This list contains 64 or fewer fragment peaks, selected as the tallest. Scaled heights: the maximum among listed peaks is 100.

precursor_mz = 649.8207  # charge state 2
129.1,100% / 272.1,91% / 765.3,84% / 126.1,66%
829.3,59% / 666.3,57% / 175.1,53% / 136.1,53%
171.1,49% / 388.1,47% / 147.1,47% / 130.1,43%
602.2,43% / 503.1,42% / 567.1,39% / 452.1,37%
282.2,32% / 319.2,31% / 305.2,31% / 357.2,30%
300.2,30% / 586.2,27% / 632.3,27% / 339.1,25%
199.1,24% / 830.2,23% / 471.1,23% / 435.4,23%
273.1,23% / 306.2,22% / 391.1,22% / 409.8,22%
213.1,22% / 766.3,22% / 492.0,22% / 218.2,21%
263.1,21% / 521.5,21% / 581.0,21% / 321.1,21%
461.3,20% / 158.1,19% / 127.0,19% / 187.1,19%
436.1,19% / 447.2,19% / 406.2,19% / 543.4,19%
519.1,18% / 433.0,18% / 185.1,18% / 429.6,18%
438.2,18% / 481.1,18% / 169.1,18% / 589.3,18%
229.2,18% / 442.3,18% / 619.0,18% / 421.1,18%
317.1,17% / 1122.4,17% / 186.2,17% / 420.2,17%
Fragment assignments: 129.1 (y1-H2O+), 136.1 (immonium Y), 147.1 (y1+), 171.1 (b2+), 218.2 (y2+), 272.1 (a3+), 282.2 (b3-H2O+), 300.2 (b3+), 305.2 (y3+), 452.1 (y4+), 567.1 (y5+), 666.3 (y6+), 829.3 (y7+), 830.2 (y7+ isotope)
Sequences that fit:
1) IGEK(+42.01)YVDM(+15.99)SAK (99%)
Molecular formula: C56H91N13O20S
Monoisotopic mass: 1297.6224 Da
Mass error: +3.4 ppm
Explained intensity: 35%
Backbone bonds with an ion: 9 of 10
Protein's organism: Mus musculus
Observed mass: 1297.627 Da

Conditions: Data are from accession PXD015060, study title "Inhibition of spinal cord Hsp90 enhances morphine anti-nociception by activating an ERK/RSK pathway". Sample: Mus musculus. Spinal cord lysates (100 µg) separated by 10% SDS-PAGE, Coomassie stained, each lane cut into six slices, in-gel trypsin digestion, C18 desalting; LC-MS/MS on Orbitrap Fusion Lumos. For these measurements the instrument was Orbitrap Fusion Lumos. Fragment masses are of low resolution, good to about 0.5 m/z.